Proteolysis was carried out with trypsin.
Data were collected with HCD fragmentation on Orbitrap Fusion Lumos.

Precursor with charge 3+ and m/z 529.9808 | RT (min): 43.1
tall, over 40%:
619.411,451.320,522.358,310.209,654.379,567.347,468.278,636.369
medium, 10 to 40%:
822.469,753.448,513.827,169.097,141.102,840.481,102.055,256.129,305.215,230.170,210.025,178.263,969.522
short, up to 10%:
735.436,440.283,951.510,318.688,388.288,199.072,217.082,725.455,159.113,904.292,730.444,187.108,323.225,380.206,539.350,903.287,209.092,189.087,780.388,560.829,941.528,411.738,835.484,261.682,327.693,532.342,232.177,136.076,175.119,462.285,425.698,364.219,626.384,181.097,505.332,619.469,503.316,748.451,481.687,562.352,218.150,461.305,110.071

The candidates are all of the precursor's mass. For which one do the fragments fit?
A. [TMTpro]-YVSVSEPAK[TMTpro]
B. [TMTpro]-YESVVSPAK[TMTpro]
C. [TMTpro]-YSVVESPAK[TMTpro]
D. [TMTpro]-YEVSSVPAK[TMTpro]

[TMTpro]-YVSVSEPAK[TMTpro], candidate A. Tally of matched b and y ions: 14 for A, 8 for B, 11 for C and 8 for D.

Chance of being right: 99%
Peaks accounted for:
mz,ion
102.055,imm E
136.076,imm Y
141.102,int(PA-CO)
159.113,int(VS-CO)
169.097,int(PA)
187.108,int(VS)
189.087,int(SE-CO)
199.072,int(SE-H2O)
217.082,int(SE)
261.682,y2^2
305.215,cleaved tag
310.209,y3^2
440.283,a1
451.320,y1
468.278,b1
505.332,y2-NH3
522.358,y2
539.350,a2
560.829,y8^2
567.347,b2
619.411,y3
626.384,a3
636.369,b3-H2O
654.379,b3
725.455,a4
730.444,y4-H2O
735.436,b4-H2O
748.451,y4
753.448,b4
822.469,b5-H2O
835.484,y5
840.481,b5
941.528,a6
951.510,b6-H2O
969.522,b6